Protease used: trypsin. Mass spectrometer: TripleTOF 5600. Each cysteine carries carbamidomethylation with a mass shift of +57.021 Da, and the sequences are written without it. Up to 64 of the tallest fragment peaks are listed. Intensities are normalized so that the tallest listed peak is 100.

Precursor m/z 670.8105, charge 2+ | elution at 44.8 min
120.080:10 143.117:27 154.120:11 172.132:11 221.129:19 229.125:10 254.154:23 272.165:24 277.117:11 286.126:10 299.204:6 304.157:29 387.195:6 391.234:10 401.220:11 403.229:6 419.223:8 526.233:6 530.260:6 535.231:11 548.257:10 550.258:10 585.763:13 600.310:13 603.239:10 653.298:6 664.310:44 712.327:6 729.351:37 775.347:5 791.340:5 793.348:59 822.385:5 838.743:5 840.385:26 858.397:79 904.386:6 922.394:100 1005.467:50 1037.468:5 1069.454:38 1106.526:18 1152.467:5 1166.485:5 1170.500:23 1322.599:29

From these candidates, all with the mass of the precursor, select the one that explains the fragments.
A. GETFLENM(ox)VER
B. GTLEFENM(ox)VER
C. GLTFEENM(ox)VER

(C)
In terms of matched b and y ions, the counts are 7 for A, 10 for B and 14 for C.

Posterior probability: 99%
Assigned peaks:
* 304.157 = y2
* 403.229 = y3
* 550.258 = y4
* 664.310 = y5
* 793.348 = y6
* 922.394 = y7
* 1069.454 = y8
* 535.231 = y8(2+)
* 1170.500 = y9
* 585.763 = y9(2+)
* 272.165 = b3
* 419.223 = b4
* 1037.468 = b9
* 1166.485 = b10
* 600.310 = y5-CH4SO
* 729.351 = y6-CH4SO
* 775.347 = y6-H2O
* 858.397 = y7-CH4SO
* 904.386 = y7-H2O
* 526.233 = y8-H2O(2+)
* 254.154 = b3-H2O
* 401.220 = b4-H2O
* 530.260 = b5-H2O
* 143.117 = a2
* 391.234 = a4
* 277.117 = int FE
* 120.080 = immonium F